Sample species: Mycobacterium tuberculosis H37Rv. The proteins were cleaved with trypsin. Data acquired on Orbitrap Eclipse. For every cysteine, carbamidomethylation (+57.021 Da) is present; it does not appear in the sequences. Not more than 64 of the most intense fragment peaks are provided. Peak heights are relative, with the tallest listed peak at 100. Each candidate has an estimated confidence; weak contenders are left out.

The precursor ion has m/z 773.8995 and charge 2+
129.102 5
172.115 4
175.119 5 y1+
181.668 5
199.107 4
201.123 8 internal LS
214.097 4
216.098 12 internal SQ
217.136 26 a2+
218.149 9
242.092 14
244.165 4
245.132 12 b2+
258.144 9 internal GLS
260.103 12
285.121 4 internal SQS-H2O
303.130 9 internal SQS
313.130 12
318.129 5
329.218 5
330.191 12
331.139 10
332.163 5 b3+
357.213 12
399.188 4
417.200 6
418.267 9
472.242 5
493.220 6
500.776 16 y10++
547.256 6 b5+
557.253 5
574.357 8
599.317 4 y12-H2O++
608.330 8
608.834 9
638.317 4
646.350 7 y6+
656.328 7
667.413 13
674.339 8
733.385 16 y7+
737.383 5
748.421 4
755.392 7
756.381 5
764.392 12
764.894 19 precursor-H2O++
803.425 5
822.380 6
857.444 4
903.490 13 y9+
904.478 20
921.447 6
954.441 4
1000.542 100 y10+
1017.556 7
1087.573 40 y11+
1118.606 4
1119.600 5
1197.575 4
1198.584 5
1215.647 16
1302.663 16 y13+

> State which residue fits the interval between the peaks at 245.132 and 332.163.
The separation is 87.031, consistent with serine (S) at residue mass 87.032.

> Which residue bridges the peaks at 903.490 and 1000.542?
The gap comes to 97.052. The residue that fits is proline (P), residue mass 97.053.

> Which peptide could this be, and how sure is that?
MLSQSPGLSSAELAR
Match confidence: secure
Not ruled out: none found

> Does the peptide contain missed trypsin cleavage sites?
There are none.